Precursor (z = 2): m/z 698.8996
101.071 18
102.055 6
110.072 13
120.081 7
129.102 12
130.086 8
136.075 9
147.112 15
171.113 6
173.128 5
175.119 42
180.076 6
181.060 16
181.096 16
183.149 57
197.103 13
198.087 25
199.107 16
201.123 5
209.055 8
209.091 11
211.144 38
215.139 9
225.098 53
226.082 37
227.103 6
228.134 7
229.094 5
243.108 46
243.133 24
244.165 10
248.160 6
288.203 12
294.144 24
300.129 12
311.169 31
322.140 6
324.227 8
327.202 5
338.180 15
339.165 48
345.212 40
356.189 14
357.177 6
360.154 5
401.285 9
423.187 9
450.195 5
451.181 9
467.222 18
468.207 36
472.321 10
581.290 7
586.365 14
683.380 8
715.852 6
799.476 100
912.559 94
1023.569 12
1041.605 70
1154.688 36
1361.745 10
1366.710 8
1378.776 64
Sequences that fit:
1. QNLELVNNALLR (confidence 0.99)
Theoretical neutral mass: 1395.7834 Da; Error: +0.9 ppm; Specificity: one end was not made by the enzyme
Interpreted peaks: a1 = 101.071, E immonium = 102.055, y1 = 175.119, internal-LE-CO = 215.139, b2-H2O = 225.098, b2-NH3 = 226.082, internal-NL = 228.134, internal-NN = 229.094, b2 = 243.108, internal-LE = 243.133, y2 = 288.203, internal-NNA = 300.129, internal-LVN = 327.202, b3-H2O = 338.180, b3-NH3 = 339.165, b3 = 356.189, internal-NLE = 357.177, y3 = 401.285, b4-H2O = 467.222, b4-NH3 = 468.207, y4 = 472.321, b5-NH3 = 581.290, y5 = 586.365, y6-NH3 = 683.380, y7 = 799.476, y8 = 912.559, y9 = 1041.605, y10 = 1154.688

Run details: Digestion enzyme: trypsin. The mass spectrometer was Q Exactive. The software merged each recognised isotope cluster into one peak at charge 1.